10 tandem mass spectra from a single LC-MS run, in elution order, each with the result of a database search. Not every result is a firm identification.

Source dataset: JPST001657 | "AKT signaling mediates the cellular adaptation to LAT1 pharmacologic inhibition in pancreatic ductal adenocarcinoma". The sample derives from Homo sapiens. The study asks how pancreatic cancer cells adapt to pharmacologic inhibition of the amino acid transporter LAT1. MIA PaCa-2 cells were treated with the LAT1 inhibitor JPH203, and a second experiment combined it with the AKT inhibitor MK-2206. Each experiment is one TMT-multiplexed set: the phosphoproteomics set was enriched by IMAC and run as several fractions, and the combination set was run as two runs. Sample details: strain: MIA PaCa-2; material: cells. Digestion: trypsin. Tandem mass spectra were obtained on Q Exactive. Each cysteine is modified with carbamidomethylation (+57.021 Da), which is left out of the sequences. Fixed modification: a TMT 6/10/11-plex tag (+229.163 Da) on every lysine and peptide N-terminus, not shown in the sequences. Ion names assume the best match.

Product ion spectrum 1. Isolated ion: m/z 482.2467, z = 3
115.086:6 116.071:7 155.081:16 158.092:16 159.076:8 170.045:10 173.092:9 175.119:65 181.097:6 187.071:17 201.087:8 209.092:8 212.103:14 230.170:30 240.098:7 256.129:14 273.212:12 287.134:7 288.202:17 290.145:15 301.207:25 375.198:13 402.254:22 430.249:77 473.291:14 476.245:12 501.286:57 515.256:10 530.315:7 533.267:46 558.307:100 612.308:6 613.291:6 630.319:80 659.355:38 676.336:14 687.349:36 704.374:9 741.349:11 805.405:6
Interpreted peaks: {"175.119": "y1+", "375.198": "y3+", "476.245": "y4+", "533.267": "y5+", "630.319": "y6+", "301.207": "b1+", "430.249": "b2+", "501.286": "b3+", "558.307": "b4+", "687.349": "b5+", "158.092": "y1-NH3+", "287.134": "y2-NH3+", "515.256": "y5-H2O+", "612.308": "y6-H2O+", "613.291": "y6-NH3+", "741.349": "y7-NH3+", "273.212": "a1+", "402.254": "a2+", "473.291": "a3+", "530.315": "a4+", "659.355": "a5+", "155.081": "PG internal", "159.076": "GT internal", "173.092": "TA internal", "187.071": "GE internal", "201.087": "EA internal", "256.129": "PGT internal", "230.170": "tag ion"}
Call: AEAGEQPGTAER - 99%
Residues the ladder does not order: A10-E11

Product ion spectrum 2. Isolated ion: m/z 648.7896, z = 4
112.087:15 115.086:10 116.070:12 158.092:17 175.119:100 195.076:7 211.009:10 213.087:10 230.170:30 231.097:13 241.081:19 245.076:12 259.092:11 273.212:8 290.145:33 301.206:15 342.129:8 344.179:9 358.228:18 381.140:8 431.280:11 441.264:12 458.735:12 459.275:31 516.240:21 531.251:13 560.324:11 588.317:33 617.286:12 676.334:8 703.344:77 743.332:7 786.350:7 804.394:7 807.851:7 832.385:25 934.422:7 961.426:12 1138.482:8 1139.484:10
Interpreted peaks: {"175.119": "y1+", "290.145": "y2+", "516.240": "y4+", "617.286": "y5+", "301.206": "b1+", "358.228": "b2+", "459.275": "b3+", "588.317": "b4+", "703.344": "b5+", "832.385": "b6+", "961.426": "b7+", "158.092": "y1-NH3+", "743.332": "y12-NH3++", "807.851": "y13-NH3++", "441.264": "b3-H2O+", "273.212": "a1+", "431.280": "a3+", "560.324": "a4+", "804.394": "a6+", "213.087": "TE-H2O internal", "231.097": "TE internal", "241.081": "EE-H2O internal", "245.076": "ED internal", "259.092": "EE internal", "342.129": "PED internal", "112.087": "Imm-R-NH3", "230.170": "tag ion"}
Call: AGTEDEEEEEEGRRETPEDR - 90%
Residues the ladder does not order: E8-E15, P17-E18

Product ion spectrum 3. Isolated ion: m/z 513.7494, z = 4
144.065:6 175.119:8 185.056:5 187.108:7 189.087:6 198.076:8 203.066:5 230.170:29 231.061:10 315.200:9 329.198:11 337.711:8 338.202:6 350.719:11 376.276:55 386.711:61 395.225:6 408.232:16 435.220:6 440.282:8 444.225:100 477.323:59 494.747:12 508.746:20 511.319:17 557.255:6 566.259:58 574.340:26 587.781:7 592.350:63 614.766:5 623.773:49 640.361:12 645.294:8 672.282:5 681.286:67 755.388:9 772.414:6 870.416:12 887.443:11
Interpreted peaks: {"376.276": "y1+", "477.323": "y2+", "592.350": "y3+", "329.198": "b4++", "772.414": "b5+", "386.711": "b5++", "887.443": "b6+", "444.225": "b6++", "508.746": "b7++", "566.259": "b8++", "623.773": "b9++", "681.286": "b10++", "574.340": "y3-H2O+", "440.282": "b2-NH3+", "511.319": "b3-NH3+", "640.361": "b4-NH3+", "755.388": "b5-NH3+", "870.416": "b6-NH3+", "435.220": "b6-H2O++", "557.255": "b8-H2O++", "614.766": "b9-H2O++", "672.282": "b10-H2O++", "203.066": "DD-CO internal", "231.061": "DD internal", "230.170": "tag ion"}
Call: RAAEDDEDDDVDTK - 99%
Residues the ladder does not order: R1-E4

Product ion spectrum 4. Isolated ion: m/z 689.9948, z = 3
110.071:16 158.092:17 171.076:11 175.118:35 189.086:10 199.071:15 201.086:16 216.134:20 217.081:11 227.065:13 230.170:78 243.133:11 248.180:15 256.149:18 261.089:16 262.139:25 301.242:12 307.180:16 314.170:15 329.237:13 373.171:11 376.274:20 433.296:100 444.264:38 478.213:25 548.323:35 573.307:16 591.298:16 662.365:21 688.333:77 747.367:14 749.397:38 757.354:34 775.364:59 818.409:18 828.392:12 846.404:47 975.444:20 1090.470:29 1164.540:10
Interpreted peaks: {"376.274": "y1+", "433.296": "y2+", "548.323": "y3+", "662.365": "y4+", "749.397": "y5+", "329.237": "b1+", "444.264": "b2+", "573.307": "b3+", "688.333": "b4+", "775.364": "b5+", "846.404": "b6+", "975.444": "b7+", "1090.470": "b8+", "757.354": "b5-H2O+", "828.392": "b6-H2O+", "301.242": "a1+", "747.367": "a5+", "818.409": "a6+", "189.086": "DT-CO internal", "199.071": "DT-H2O internal", "201.086": "AE internal", "217.081": "DT internal", "230.170": "tag ion"}
Call: VDEDSAEDTQSNDGK - 99%
Residues the ladder does not order: T9-Q10

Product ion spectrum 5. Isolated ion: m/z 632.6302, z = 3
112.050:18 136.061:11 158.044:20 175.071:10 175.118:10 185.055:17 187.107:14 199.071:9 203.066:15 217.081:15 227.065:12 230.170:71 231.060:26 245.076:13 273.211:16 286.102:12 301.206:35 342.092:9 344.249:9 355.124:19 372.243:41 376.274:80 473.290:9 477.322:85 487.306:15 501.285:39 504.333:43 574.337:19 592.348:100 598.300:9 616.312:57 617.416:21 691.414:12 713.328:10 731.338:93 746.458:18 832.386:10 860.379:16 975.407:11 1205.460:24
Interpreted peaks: {"376.274": "y1+", "477.322": "y2+", "592.348": "y3+", "691.414": "y4+", "301.206": "b1+", "372.243": "b2+", "501.285": "b3+", "616.312": "b4+", "731.338": "b5+", "860.379": "b6+", "975.407": "b7+", "1205.460": "b9+", "574.337": "y3-H2O+", "598.300": "b4-H2O+", "713.328": "b5-H2O+", "273.211": "a1+", "344.249": "a2+", "473.290": "a3+", "832.386": "a6+", "199.071": "DT-H2O internal", "203.066": "DD-CO internal", "217.081": "DT internal", "227.065": "ED-H2O internal", "231.060": "DD internal", "245.076": "ED internal", "230.170": "tag ion"}
Call: AAEDDEDDDVDTK - 99%
Residues the ladder does not order: none

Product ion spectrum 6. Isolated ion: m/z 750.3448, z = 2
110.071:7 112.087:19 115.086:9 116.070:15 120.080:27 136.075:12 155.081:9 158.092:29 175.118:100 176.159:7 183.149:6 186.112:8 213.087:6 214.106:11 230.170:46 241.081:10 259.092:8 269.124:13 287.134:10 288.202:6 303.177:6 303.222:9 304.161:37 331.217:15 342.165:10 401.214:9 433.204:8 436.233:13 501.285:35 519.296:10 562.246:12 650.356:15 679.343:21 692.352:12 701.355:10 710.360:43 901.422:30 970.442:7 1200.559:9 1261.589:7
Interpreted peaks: {"175.118": "y1+", "304.161": "y2+", "433.204": "y3+", "562.246": "y4+", "901.422": "y7+", "331.217": "b1+", "158.092": "y1-NH3+", "287.134": "y2-NH3+", "970.442": "y8-H3PO4+", "501.285": "b3-H3PO4+", "303.222": "a1+", "701.355": "parent-H3PO4++", "241.081": "EE-H2O internal", "259.092": "EE internal", "112.087": "Imm-R-NH3", "230.170": "tag ion"}
Call: TTS[+79.9663]PLEEEER - 95%
Residues the ladder does not order: T2-S3, P4-E6

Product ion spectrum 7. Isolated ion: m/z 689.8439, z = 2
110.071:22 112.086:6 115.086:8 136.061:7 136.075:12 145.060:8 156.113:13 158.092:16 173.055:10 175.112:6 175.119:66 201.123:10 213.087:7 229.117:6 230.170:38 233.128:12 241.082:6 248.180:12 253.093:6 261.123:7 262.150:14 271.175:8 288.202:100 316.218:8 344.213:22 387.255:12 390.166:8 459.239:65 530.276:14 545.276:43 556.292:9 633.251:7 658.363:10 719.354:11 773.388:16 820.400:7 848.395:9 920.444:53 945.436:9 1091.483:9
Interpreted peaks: {"175.119": "y1+", "288.202": "y2+", "920.444": "y7+", "344.213": "b1+", "459.239": "b2+", "556.292": "b3+", "719.354": "b4+", "848.395": "b5+", "1091.483": "b7+", "158.092": "y1-NH3+", "271.175": "y2-NH3+", "316.218": "a1+", "820.400": "a5+", "201.123": "DI-CO internal", "213.087": "DP internal", "229.117": "DI internal", "233.128": "PY-CO internal", "261.123": "PY internal", "390.166": "PYE internal", "633.251": "PYEQD internal", "112.086": "Imm-R-NH3", "136.075": "Imm-Y", "230.170": "tag ion"}
Call: NDPYEQDIR - 99%
Residues the ladder does not order: Q6-D7

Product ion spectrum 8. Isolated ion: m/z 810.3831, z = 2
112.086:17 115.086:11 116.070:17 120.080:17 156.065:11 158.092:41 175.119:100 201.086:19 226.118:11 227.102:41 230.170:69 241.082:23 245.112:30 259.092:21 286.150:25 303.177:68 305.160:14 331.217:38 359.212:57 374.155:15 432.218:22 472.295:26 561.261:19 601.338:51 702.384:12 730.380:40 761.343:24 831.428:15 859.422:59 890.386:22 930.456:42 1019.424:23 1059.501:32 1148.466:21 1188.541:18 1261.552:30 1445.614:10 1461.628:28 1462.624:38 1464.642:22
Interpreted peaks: {"175.119": "y1+", "303.177": "y2+", "432.218": "y3+", "561.261": "y4+", "761.343": "y6+", "890.386": "y7+", "1019.424": "y8+", "1148.466": "y9+", "1261.552": "y10+", "359.212": "b1+", "472.295": "b2+", "601.338": "b3+", "730.380": "b4+", "859.422": "b5+", "930.456": "b6+", "1059.501": "b7+", "1188.541": "b8+", "158.092": "y1-NH3+", "286.150": "y2-NH3+", "331.217": "a1+", "702.384": "a4+", "831.428": "a5+", "201.086": "EA internal", "241.082": "EE-H2O internal", "259.092": "EE internal", "112.086": "Imm-R-NH3", "230.170": "tag ion"}
Call: ELEEEAEEEQR - 99%
Residues the ladder does not order: none

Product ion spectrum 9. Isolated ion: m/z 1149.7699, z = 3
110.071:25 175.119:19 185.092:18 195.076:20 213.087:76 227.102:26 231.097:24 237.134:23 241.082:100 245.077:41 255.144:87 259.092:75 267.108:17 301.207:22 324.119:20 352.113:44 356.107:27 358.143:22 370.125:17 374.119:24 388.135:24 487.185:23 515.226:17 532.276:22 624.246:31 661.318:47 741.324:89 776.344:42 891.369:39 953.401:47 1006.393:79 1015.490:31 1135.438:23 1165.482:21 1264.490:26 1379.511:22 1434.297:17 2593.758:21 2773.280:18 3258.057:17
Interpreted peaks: {"255.144": "y2+", "515.226": "y4+", "741.324": "y6+", "953.401": "y8+", "1165.482": "y10+", "301.207": "b1+", "532.276": "b3+", "661.318": "b4+", "776.344": "b5+", "891.369": "b6+", "1006.393": "b7+", "1135.438": "b8+", "1264.490": "b9+", "1379.511": "b10+", "237.134": "y2-H2O+", "185.092": "PD-CO internal", "213.087": "PD internal", "227.102": "EP internal", "231.097": "EE-CO internal", "241.082": "EE-H2O internal", "245.077": "ED internal", "259.092": "EE internal", "267.108": "EH internal", "356.107": "DEE-H2O internal", "358.143": "PEM internal", "370.125": "EEE-H2O internal", "374.119": "DEE internal", "388.135": "EEE internal", "487.185": "PEME internal", "624.246": "PEMEH internal", "110.071": "Imm-H"}
Call: ACAEDDDEEDEEEEEEEPDPDPEMEHV - 99%
Residues the ladder does not order: C2-A3, P18-D19, P20-D21, P22-E23, M24-E25, H26-V27

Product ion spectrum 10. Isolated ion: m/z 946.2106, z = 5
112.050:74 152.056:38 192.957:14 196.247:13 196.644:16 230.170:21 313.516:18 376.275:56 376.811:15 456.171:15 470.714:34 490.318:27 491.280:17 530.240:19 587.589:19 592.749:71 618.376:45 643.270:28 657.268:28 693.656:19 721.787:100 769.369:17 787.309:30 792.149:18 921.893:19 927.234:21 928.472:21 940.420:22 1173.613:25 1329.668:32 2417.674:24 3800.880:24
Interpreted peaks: {"376.275": "y1+", "490.318": "y2+", "618.376": "y3+", "1173.613": "y8+", "940.420": "b6+", "470.714": "b6++", "592.749": "b8++", "657.268": "b9++", "721.787": "b10++", "787.309": "b11++", "230.170": "tag ion"}
Call: DLHDDDEDEEMLETADGESMNTEESNQGSTPSDQQQNK - 60%